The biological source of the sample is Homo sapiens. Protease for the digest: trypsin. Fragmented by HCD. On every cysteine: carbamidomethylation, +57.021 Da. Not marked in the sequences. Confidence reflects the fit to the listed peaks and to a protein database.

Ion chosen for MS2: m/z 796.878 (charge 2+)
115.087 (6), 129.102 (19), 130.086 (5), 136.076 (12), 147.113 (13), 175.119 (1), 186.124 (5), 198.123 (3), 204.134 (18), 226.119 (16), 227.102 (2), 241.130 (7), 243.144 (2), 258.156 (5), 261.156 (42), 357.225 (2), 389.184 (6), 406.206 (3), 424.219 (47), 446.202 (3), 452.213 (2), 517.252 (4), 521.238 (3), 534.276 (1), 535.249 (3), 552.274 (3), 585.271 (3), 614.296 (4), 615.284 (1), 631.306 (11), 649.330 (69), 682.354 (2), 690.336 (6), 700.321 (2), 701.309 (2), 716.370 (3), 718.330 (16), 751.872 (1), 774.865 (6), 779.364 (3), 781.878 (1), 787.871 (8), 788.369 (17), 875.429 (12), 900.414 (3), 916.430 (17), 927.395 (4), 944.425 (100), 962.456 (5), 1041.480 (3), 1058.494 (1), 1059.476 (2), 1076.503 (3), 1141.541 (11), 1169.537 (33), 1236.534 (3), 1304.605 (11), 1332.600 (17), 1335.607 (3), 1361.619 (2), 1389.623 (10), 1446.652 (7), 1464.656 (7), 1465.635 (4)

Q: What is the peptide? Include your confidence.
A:
* TRVCNSPEPQYGGK - 0.99

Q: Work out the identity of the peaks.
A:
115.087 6 unknown
129.102 19 y1-H2O
130.086 5 y1-NH3
136.076 12 imm(Y)
147.113 13 y1
175.119 1 unknown
186.124 5 y2-H2O
198.123 3 int(PQ-CO)
204.134 18 y2
226.119 16 int(PQ)
227.102 2 int(PE)
241.130 7 b2-NH3
243.144 2 y3-H2O
258.156 5 b2
261.156 42 y3
357.225 2 b3
389.184 6 int(PQY)
406.206 3 y4-H2O
424.219 47 y4
446.202 3 int(PQYG)
452.213 2 int(PEPQ)
517.252 4 b4
521.238 3 b9^2+
534.276 1 unknown
535.249 3 y5-NH3
552.274 3 y5
585.271 3 b10^2+
614.296 4 unknown
615.284 1 unknown
631.306 11 unknown
649.330 69 y6
682.354 2 unknown
690.336 6 a6
700.321 2 b6-H2O
701.309 2 b6-NH3
716.370 3 unknown
718.330 16 b6
751.872 1 unknown
774.865 6 unknown
779.364 3 unknown
781.878 1 unknown
787.871 8 p-H2O^2+
788.369 17 p-NH3^2+
875.429 12 y8
900.414 3 unknown
916.430 17 a8
927.395 4 b8-NH3
944.425 100 b8
962.456 5 y9
1041.480 3 b9
1058.494 1 y10-H2O
1059.476 2 y10-NH3
1076.503 3 y10
1141.541 11 a10
1169.537 33 b10
1236.534 3 y11
1304.605 11 a11
1332.600 17 b11
1335.607 3 y12
1361.619 2 a12
1389.623 10 b12
1446.652 7 b13
1464.656 7 unknown
1465.635 4 unknown